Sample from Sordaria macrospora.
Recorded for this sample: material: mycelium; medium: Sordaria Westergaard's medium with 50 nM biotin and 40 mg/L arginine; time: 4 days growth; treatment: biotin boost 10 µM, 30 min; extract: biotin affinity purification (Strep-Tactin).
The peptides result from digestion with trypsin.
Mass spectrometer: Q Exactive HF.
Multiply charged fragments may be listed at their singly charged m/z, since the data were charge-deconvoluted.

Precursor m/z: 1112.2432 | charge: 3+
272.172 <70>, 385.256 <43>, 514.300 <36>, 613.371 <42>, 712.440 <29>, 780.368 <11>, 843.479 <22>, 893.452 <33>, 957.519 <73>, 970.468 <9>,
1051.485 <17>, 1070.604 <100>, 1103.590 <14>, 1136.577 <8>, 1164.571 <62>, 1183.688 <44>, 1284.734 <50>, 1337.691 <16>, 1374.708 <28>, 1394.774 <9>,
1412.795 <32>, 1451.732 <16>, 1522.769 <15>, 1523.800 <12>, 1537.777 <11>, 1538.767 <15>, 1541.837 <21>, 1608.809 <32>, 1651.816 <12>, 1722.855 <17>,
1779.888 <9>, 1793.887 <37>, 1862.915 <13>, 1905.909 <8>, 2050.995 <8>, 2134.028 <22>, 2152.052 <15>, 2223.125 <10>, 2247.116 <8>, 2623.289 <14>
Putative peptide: DGVPVSPFHDIPLYANAEQTILNMVVEIPR
ID confidence: confident
Runners-up: none
Modifications: none
Elemental formula: C151H236N38O45S
Mass error: +0.3 ppm
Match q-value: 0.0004
Protein match: Inorganic pyrophosphatase (SMACR_00229, A0A8S9A903)
Protein positions: 114-143
Protein's organism: Sordaria macrospora
Stretches of unproven order: D1-D10, P12-L13, P29-R30
Annotated peaks: y2 272.172; y3 385.256; y4 514.300; y5 613.371; y6 712.440; y7 843.479; y8 957.519; b10 1051.485; y9 1070.604; a11 1136.577; b11 1164.571; y10 1183.688; y11 1284.734; b13 1374.708; y12-H2O 1394.774; y12 1412.795; b14 1537.777; y13 1541.837; b15 1608.809; b16 1722.855; b17 1793.887; b18-NH3 1905.909; b19 2050.995; b20-H2O 2134.028; b20 2152.052; b21-H2O 2247.116; b24 2623.289